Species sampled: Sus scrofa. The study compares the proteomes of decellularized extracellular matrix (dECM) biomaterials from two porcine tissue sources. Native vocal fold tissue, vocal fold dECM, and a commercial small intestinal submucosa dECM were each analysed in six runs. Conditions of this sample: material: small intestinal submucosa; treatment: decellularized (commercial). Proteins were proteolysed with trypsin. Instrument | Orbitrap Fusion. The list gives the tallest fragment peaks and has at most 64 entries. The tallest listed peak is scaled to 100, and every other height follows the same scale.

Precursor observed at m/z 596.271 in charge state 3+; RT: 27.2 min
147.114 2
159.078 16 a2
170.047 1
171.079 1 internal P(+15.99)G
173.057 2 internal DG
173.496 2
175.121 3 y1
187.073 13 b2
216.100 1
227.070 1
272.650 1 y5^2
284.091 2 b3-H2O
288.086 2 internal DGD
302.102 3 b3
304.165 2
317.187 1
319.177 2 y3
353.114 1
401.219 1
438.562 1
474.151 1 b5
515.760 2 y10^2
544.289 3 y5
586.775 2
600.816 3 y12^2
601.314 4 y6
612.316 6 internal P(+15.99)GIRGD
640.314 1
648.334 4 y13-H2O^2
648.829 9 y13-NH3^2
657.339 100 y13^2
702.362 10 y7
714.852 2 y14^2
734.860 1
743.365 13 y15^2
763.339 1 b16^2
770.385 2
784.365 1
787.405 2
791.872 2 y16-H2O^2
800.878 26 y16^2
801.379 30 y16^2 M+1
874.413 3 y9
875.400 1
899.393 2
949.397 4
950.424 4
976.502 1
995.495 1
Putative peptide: GEDGDP(+15.99)GIRGDTGPQGSR
Estimated confidence: 0.90
Could also be: none found
Modified residues: oxidation on P6; Bond coverage: 13 of 17; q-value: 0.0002; Observed mass: 1785.791 Da